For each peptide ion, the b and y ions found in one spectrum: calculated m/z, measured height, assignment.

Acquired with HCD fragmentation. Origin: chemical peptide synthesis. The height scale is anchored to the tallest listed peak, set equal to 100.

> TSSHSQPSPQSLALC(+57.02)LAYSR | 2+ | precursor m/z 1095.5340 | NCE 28
BEGIN PEAKS
175.119 (9.00) (y1)
262.151 (12.00) (y2)
413.178 (22.00) (b4)
425.214 (14.00) (y3)
496.251 (9.00) (y4)
500.210 (29.00) (b5)
628.269 (89.99) (b6)
769.366 (18.01) (y6)
812.353 (17.00) (b8)
882.450 (14.00) (y7)
953.487 (22.00) (y8)
957.978 (32.01) (y17++)
1001.494 (22.00) (y18++)
1037.465 (3.00) (b10)
1153.603 (5.00) (y10)
1237.581 (4.00) (b12)
1308.618 (5.00) (b13)
1378.715 (31.01) (y12)
1421.702 (5.00) (b14)
1465.747 (9.00) (y13)
1562.800 (100.00) (y14)
1690.858 (4.00) (y15)
1777.890 (5.00) (y16)
END PEAKS

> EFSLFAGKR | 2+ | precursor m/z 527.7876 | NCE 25
BEGIN PEAKS
175.119 (12.00) (y1)
277.118 (23.00) (b2)
289.674 (8.00) (y5++)
346.216 (11.00) (y6++)
360.235 (25.00) (y3)
364.150 (17.00) (b3)
389.732 (50.00) (y7++)
431.272 (46.00) (y4)
463.266 (34.01) (y8++)
477.234 (3.00) (b4)
578.341 (83.98) (y5)
624.303 (2.00) (b5)
691.425 (29.00) (y6)
778.457 (100.00) (y7)
END PEAKS

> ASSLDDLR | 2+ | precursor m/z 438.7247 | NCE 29
BEGIN PEAKS
159.076 (30.00) (b2)
175.119 (10.00) (y1)
246.108 (3.00) (b3)
288.203 (95.02) (y2)
316.174 (5.00) (y5++)
359.690 (2.00) (y6++)
403.230 (23.00) (y3)
518.257 (87.01) (y4)
631.341 (45.00) (y5)
718.373 (100.00) (y6)
805.405 (24.00) (y7)
END PEAKS